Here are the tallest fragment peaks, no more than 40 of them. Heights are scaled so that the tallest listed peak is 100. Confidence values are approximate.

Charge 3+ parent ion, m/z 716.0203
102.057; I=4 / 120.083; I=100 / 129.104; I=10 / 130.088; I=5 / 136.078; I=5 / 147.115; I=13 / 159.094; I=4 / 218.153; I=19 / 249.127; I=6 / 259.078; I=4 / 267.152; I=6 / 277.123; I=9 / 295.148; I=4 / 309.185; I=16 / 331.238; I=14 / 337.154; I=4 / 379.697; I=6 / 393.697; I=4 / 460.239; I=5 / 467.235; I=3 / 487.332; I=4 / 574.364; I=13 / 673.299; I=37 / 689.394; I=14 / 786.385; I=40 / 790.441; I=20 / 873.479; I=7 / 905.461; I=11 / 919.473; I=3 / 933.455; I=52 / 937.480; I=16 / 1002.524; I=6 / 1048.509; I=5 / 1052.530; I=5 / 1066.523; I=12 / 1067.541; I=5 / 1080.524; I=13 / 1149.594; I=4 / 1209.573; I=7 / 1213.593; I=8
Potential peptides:
- TREGNDLFFEM[Oxidation]TDSGVIAK (prob. 0.99)
Modifications: oxidation on M11 | Calculated mass: 2145.0048 Da | Share of listed intensity explained: 92% | Backbone bonds with an ion: 12 of 18 | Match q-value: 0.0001 | Protein match: ATP synthase subunit beta (atpD, A0A2X0QPK8) | Protein positions: 195-213 | Protein's organism: Brochothrix thermosphacta
Peak assignments:
imm. F 120.08
b8 933.46
b7 786.39
b6 673.30
y8 790.44
y2 218.15
y9 937.48
y3 331.24
y7 689.39
y6 574.36
y1 147.12
b9 1080.52
y10 1066.52
a8 905.46
y1-H2O 129.10
int(FE) 277.12
y11 1213.59
b10 1209.57
y9-CH4SO 873.48
y10-CH4SO 1002.52
int(FF-CO) 267.15
int(FE-CO) 249.13
a9 1052.53
y10-H2O 1048.51
y9-H2O^2 460.24
y1-NH3 130.09
y5 487.33
y11-CH4SO 1149.59
int(FF) 295.15
b6^2 337.15
b7^2 393.70
imm. E 102.06
y9-H2O 919.47
b8^2 467.24

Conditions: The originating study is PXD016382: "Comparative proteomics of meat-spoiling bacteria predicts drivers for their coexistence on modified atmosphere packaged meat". Protease used: trypsin. Fragment spectra were generated by HCD and measured on Q Exactive HF-X.